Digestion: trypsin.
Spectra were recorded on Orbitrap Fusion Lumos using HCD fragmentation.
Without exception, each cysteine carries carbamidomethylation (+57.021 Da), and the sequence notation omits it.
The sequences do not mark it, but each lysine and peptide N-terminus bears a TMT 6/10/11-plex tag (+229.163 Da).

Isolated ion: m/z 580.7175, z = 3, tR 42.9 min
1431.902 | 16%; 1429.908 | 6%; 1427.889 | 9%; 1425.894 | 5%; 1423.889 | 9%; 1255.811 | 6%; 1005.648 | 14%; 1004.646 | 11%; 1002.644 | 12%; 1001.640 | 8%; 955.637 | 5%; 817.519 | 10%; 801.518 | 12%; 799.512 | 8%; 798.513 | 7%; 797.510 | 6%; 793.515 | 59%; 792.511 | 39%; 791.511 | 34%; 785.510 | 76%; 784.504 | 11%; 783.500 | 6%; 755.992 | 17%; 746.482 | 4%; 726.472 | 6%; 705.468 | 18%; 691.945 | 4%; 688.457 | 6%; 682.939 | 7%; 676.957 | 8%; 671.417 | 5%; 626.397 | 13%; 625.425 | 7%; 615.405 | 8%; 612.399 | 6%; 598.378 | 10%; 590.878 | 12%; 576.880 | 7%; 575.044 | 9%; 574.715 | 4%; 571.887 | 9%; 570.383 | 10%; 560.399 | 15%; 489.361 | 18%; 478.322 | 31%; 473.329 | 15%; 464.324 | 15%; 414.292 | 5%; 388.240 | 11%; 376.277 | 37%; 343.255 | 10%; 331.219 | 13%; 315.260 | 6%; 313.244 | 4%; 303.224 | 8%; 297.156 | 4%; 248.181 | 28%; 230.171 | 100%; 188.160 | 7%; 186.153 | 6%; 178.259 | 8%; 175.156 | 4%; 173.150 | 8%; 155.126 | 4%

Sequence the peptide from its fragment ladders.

The precursor ion at m/z 580.7175 carries charge 3+, so its neutral mass is 1739.131 Da.

The y ions, taken from the C-terminus, build up from water plus a proton (19.018):
y1 376.277: +357.259 = K(+229.16)
y2 489.361: +113.084 = L/I
y3 560.399: +71.038 = A
y4 688.457: +128.058 = Q
y5 785.510: +97.053 = P
What is left from the last y ion to MH+: 954.63 = a gap of unknown composition

The b series goes from the N-terminus, and its starting value is a proton (1.007):
b1 331.219: +330.212 = T with the terminal +229.16
b2 388.240: +57.021 = G
b4 598.378: +210.138 = perhaps L/I + P (order unknown)
b5 955.637: +357.259 = K(+229.16)

Sequence with mass gaps: TG[gap 210.138]KPQALK. Any L could be I.

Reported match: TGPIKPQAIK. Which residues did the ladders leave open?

210.138: PI, 210.137 by calculation
Whole peptide: calculated 1739.128 Da, measured 1739.131.

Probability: 99%
Fragment matches: [(230.171, "whole tag"), (297.156, "internal PQA"), (303.224, "a1+"), (331.219, "b1+"), (376.277, "y1+"), (388.240, "b2+"), (478.322, "b5++"), (489.361, "y2+"), (560.399, "y3+"), (570.383, "a4+"), (571.887, "y6++"), (574.715, "parent-H2O+++"), (575.044, "parent-NH3+++"), (590.878, "b7++"), (598.378, "b4+"), (625.425, "internal GPIK"), (626.397, "b8++"), (676.957, "y8++"), (682.939, "b9++"), (688.457, "y4+"), (705.468, "y9++"), (785.510, "y5+"), (793.515, "internal PIKPQ"), (955.637, "b5+")]